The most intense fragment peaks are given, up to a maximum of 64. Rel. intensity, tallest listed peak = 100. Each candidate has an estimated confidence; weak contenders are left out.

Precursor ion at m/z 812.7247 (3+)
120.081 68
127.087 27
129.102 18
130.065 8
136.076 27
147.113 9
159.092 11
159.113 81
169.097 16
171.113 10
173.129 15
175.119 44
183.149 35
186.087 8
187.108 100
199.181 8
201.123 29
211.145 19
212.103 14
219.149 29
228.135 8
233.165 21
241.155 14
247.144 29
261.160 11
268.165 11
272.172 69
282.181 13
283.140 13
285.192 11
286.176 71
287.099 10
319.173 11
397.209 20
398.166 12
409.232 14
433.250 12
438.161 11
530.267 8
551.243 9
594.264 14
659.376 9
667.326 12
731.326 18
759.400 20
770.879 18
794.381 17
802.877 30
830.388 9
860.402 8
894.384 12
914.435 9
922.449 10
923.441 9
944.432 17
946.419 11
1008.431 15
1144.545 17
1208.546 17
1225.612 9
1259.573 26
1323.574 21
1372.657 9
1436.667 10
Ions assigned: 120.081 immonium F, 136.076 immonium Y, 159.113 a2, 169.097 b2-H2O, 171.113 internal-LG, 173.129 internal-SL-CO, 175.119 y1, 187.108 b2, 201.123 internal-SL, 212.103 internal-NP, 219.149 internal-VF-CO, 228.135 internal-LN, 233.165 internal-FL-CO, 247.144 internal-VF, 261.160 internal-FL, 268.165 b3-H2O, 282.181 internal-PAL, 283.140 internal-NPA, 286.176 b3, 287.099 internal-GDN, 319.173 y3, 397.209 internal-PALD, 398.166 internal-DNPA, 530.267 y5-CH4SO, 594.264 y5, 667.326 y6-CH4SO, 731.326 y6, 770.879 y14-CH4SO++, 802.877 y14++, 830.388 y7-CH4SO, 894.384 y7, 944.432 y8-CH4SO, 1008.431 y8, 1144.545 y10-CH4SO, 1208.546 y10, 1259.573 y11-CH4SO, 1323.574 y11, 1372.657 y12-CH4SO, 1436.667 y12
Peptide: SVVFLGDNPALDSLNYHQM(ox)SGR (confidence 0.99)
Modifications: oxidation on M19
Share of listed intensity explained: 70%
Bond coverage: 12 of 21
Species: Salpingoeca rosetta

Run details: Protein digestion was performed with trypsin.